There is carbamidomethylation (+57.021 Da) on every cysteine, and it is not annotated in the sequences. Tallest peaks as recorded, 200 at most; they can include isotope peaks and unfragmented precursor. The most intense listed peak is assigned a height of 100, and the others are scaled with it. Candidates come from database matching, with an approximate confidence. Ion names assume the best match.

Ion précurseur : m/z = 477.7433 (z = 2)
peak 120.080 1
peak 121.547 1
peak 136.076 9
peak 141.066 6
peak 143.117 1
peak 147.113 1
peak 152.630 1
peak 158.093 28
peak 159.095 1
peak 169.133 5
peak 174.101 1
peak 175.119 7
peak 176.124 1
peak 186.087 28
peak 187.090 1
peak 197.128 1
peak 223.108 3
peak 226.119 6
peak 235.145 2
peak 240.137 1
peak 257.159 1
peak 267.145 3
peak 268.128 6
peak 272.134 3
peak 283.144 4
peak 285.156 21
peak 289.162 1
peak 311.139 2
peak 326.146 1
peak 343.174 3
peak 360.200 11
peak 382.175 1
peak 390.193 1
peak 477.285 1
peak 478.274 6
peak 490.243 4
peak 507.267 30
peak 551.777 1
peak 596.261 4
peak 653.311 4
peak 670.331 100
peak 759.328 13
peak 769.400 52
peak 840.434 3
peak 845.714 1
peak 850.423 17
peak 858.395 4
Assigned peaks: 120.080 imm F, 136.076 imm Y, 158.093 a(2)+, 159.095 a(2)+ isotope, 175.119 y(1)+, 176.124 y(1)+ isotope, 186.087 b(2)+, 187.090 b(2)+ isotope, 257.159 a(3)+, 267.145 b(3)-H2O+, 268.128 b(3)-NH3+, 272.134 y(2)-NH3+, 283.144 internal-YF-CO, 285.156 b(3)+, 289.162 y(2)+, 311.139 internal-YF, 343.174 y(3)-NH3+, 360.200 y(3)+, 382.175 internal-YFA, 490.243 y(4)-NH3+, 507.267 y(4)+, 653.311 y(5)-NH3+, 670.331 y(5)+, 769.400 y(6)+, 840.434 y(7)+
Candidate peptides:
  NAVYFANR (99%)
PTMs: none
Error: +0.1 ppm
Share of listed intensity explained: 81%
From protein: protein-serine/threonine phosphatase (LOC113504717, A0A7E5WQA3)
Order not shown by the fragments: none

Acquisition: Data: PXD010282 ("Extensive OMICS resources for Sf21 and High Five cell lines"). Species listed for the study: Spodoptera frugiperda and Trichoplusia ni. Conditions of this sample: strain: High Five; material: cells; extract: tryptic peptides, high pH reversed-phase prefractionated; method: MaxQuant Andromeda peak list, HCD FTMS. Protein digestion was performed with trypsin. Where isotope peaks gave a fragment's charge, it was converted to its singly charged m/z.